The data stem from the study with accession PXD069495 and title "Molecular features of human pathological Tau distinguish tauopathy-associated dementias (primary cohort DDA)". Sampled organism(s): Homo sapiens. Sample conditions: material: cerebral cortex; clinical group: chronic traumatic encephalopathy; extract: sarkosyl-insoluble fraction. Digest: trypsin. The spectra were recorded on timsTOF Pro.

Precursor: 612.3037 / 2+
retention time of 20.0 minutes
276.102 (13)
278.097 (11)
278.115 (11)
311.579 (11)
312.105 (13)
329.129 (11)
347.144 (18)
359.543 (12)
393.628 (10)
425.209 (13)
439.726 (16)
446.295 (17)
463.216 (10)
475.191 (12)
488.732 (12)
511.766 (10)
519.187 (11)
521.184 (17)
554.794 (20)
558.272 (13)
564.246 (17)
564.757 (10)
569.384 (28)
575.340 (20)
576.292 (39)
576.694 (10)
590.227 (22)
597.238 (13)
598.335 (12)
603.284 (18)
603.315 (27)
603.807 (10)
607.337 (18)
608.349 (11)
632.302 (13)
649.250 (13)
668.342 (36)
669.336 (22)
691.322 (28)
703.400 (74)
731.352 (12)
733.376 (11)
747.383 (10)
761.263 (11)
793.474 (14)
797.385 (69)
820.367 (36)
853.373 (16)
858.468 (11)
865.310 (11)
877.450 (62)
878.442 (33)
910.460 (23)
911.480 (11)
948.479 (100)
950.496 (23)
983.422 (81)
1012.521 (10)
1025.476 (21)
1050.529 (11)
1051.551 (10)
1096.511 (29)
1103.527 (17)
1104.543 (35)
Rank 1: C[Propionamide]TAC[Propionamide]QESIVK (90%)
Mods: propionamide on C1 and propionamide on C4
Backbone bonds with an ion: 6 of 9
Protein match: TNF receptor-associated factor 3 (TRAF3, Q13114)
Location: 88-97
Protein's organism: Homo sapiens
Marked peaks:
276.102 b2
329.129 b3-H2O
347.144 b3
446.295 y4
519.187 internal C[Propionamide]QES
521.184 b4
575.340 y5
603.284 p-H2O++
649.250 b5
703.400 y6
761.263 b6-NH3
865.310 b7
877.450 y7
948.479 y8
Likely also present: KLYEDAQMAR, 2+, precursor 612.81. Ions: y5 576.292, y6 691.322, y7 820.367, y8 983.422, y9 1096.511